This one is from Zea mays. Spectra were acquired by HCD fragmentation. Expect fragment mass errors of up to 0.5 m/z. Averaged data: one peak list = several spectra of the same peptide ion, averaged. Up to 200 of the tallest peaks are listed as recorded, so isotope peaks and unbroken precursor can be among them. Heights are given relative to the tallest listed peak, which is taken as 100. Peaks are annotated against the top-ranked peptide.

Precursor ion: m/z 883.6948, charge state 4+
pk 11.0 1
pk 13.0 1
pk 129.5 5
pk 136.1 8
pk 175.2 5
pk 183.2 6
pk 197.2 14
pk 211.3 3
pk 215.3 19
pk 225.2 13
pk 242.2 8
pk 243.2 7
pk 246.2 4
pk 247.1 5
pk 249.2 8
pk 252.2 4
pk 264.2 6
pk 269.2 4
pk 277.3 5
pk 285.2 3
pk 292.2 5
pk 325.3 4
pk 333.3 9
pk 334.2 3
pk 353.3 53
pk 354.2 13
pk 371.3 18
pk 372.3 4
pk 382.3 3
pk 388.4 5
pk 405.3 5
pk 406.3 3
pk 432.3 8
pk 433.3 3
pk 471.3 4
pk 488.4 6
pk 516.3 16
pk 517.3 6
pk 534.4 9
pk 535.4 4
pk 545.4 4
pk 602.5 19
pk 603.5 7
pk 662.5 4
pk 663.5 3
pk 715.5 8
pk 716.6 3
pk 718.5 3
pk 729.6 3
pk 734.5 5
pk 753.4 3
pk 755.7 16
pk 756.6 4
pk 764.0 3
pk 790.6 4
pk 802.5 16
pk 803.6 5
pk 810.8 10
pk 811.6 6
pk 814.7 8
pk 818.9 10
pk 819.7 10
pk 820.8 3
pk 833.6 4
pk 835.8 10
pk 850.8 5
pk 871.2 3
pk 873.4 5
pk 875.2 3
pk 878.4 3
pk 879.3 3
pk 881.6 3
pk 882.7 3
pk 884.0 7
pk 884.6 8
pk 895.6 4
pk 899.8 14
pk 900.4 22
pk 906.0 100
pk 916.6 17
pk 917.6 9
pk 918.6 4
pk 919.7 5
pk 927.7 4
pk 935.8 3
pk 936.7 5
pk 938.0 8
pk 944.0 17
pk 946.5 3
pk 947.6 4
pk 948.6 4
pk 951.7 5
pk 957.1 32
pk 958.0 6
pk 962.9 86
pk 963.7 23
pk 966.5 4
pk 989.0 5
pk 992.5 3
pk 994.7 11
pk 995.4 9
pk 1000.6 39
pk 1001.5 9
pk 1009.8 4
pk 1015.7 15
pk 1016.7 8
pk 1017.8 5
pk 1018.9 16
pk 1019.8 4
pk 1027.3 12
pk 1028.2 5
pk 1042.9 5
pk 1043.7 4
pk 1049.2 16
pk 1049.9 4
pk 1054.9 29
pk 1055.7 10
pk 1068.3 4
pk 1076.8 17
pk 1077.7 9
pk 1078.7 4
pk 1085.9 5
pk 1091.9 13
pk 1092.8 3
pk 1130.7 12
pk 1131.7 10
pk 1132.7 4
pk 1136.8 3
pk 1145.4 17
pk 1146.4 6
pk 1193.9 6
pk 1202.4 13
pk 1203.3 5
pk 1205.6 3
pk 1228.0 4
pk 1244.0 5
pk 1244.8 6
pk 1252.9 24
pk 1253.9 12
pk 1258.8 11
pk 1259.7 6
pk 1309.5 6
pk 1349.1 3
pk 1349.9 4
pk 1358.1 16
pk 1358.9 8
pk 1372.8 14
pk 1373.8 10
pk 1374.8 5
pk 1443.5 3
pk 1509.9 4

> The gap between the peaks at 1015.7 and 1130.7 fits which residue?
Observed 115.0, residue mass 115.0, matched to aspartate (D).

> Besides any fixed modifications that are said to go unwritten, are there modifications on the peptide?
None to report.

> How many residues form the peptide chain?
32 amino acid residues.

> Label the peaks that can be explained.
y1 = 175.2, y2 = 246.2, y3 = 333.3, y4 = 432.3, y5 = 545.4, y6 = 602.5, y7 = 715.5, y8 = 802.5, y9 = 916.6, y10 = 1015.7, y11 = 1130.7, y12 = 1258.8, y13 = 1372.8, y14 = 1509.9, y14++ = 755.7, y15++ = 819.7, y19++ = 1027.3, y20++ = 1076.8, y21++ = 1145.4, y22++ = 1202.4, y23++ = 1252.9, y23+++ = 835.8, y25++ = 1358.1, y29+++ = 1054.9, b3 = 371.3, b4 = 534.4, b2-H2O = 225.2, b3-H2O = 353.3, b4-H2O = 516.3, a2 = 215.3, y18++ or y27+++ = 962.9, y28+++ or a9 = 1000.6, imm. Y = 136.1, b3 isotope = 372.3, y4 isotope = 433.3, b4 isotope = 535.4, y6 isotope = 603.5, y7 isotope = 716.6, y8 isotope = 803.6, y9 isotope = 917.6, y10 isotope = 1016.7, y11 isotope = 1131.7, y12 isotope = 1259.7, y13 isotope = 1373.8

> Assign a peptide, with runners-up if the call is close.
* ELQYLGNPITNHVQSAEQHNQDVNSLGLVSAR - 0.99

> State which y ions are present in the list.
y1, y2, y3, y4, y5, y6, y7, y8, y9, y10, y11, y12, y13, y14, y15, y19, y20, y21, y22, y23, y25 and y29.

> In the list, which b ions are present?
b3 and b4.